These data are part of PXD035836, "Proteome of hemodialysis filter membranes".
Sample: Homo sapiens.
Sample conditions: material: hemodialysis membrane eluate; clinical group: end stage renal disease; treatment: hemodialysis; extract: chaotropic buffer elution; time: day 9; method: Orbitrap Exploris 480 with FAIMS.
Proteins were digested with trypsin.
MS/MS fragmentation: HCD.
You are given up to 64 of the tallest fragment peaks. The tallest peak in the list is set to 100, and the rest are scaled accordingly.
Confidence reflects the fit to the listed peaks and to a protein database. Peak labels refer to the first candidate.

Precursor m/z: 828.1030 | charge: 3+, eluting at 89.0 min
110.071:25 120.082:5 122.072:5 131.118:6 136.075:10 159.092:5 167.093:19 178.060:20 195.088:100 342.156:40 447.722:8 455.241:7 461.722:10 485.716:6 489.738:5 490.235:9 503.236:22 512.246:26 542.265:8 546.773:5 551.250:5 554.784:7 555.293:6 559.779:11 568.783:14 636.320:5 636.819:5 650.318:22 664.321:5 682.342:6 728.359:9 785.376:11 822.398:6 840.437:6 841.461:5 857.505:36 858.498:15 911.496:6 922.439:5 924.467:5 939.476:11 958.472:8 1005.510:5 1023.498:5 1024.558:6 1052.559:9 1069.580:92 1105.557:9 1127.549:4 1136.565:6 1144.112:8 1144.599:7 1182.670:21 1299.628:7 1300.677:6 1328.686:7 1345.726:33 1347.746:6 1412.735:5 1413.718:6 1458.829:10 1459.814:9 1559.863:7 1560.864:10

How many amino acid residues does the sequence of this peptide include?
21 residues in total.

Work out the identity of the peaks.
[(858.498, "y(7)"), (1459.814, "y(12)"), (1560.864, "y(13) +T"), (1144.599, "y(19)++"), (195.088, "b(2) +GH"), (342.156, "b(3) +F"), (455.241, "b(4) +L"), (542.265, "b(5) +S"), (785.376, "b(7) +GW"), (922.439, "b(8) +H"), (461.722, "b(8)++"), (1023.498, "b(9) +T"), (512.246, "b(9)++"), (1136.565, "b(10) +I"), (568.783, "b(10)++"), (1299.628, "b(11) +Y"), (650.318, "b(11)++"), (1412.735, "b(12) +L"), (841.461, "y(7)-NH3"), (1052.559, "y(9)-H2O"), (1328.686, "y(11)-H2O"), (840.437, "y(14)-H2O++"), (1005.510, "y(17)-H2O++"), (503.236, "b(9)-H2O++"), (559.779, "b(10)-H2O++"), (167.093, "a(2)"), (110.071, "immonium H"), (120.082, "immonium F"), (136.075, "immonium Y"), (159.092, "immonium W")]

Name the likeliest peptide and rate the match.
  GHFLSGWHTIYLPDC[Carbamidomethyl]RPLTVL (confidence 90%)

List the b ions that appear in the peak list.
b2, b3, b4, b5, b7, b8, b9, b10, b11 and b12.

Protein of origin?
Ficolin-2 (FCN2, Q15485), residues 112 to 132.

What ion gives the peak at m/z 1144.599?
The peak at m/z 1144.599 is y(19)++: the last 19 residues (FLSGWHTIYLPDCRPLTVL), charge 2+.